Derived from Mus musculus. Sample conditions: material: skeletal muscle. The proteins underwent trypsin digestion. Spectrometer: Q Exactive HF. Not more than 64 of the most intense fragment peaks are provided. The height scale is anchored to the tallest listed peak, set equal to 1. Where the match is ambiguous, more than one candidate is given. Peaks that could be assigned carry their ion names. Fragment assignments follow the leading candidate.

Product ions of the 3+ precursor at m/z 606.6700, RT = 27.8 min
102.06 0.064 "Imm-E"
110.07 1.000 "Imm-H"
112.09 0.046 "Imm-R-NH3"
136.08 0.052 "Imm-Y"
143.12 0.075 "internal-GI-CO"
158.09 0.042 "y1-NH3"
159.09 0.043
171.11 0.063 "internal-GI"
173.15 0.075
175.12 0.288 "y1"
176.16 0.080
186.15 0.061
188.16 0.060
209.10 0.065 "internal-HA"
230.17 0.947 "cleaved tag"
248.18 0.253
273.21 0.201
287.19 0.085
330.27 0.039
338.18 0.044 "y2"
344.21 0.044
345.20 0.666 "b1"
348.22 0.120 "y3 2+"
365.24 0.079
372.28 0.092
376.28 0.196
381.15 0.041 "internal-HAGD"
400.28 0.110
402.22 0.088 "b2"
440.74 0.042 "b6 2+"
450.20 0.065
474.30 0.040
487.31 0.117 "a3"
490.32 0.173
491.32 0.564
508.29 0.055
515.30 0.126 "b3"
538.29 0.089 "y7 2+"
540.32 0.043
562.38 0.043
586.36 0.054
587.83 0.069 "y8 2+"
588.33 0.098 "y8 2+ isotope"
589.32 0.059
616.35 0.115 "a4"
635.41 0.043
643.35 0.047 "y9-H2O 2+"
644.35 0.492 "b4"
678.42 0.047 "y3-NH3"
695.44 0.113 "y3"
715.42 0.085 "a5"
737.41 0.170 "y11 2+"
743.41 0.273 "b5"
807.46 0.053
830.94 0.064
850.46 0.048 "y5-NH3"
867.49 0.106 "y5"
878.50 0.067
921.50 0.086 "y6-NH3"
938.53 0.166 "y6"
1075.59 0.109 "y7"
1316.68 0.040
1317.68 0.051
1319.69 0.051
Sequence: [+229.1629]-DGIEVHAGDK[+229.1629]YR (confidence 99%)
Modified residues: a TMT 6/10/11-plex tag on the N-terminus and a TMT 6/10/11-plex tag on K10 | Theoretical neutral mass: 1816.9837 Da | Explained intensity: 68% | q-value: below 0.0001 | From protein: Titin (Ttn, A2ASS6) | Residues: 2216-2227 | Taxon: Mus musculus | Residues the ladder does not order: G8-D9